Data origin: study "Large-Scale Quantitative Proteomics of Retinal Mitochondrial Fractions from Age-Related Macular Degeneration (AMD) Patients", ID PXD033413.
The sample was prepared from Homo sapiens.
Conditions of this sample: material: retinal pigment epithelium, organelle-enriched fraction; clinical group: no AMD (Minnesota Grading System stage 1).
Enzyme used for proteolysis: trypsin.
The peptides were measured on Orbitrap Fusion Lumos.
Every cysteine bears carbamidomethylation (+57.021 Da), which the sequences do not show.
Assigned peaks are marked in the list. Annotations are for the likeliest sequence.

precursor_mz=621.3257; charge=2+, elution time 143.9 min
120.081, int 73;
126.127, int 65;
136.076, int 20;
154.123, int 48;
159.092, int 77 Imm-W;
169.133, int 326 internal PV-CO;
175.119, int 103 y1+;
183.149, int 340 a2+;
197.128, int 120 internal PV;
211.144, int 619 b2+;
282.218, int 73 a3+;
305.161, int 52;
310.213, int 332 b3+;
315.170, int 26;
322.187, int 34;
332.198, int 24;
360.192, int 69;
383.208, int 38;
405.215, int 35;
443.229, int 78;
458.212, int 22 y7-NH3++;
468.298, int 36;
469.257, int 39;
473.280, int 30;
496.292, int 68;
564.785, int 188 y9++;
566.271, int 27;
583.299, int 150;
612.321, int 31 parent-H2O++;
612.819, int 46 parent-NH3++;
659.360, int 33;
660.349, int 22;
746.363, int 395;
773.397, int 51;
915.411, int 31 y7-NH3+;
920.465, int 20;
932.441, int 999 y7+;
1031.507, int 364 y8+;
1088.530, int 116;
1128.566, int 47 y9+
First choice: LPVVCWKN[Ammonia-loss]SR
Conf.: 35%
Other contenders: something unlisted (confidence 65%)
Measured neutral mass: 1240.637 Da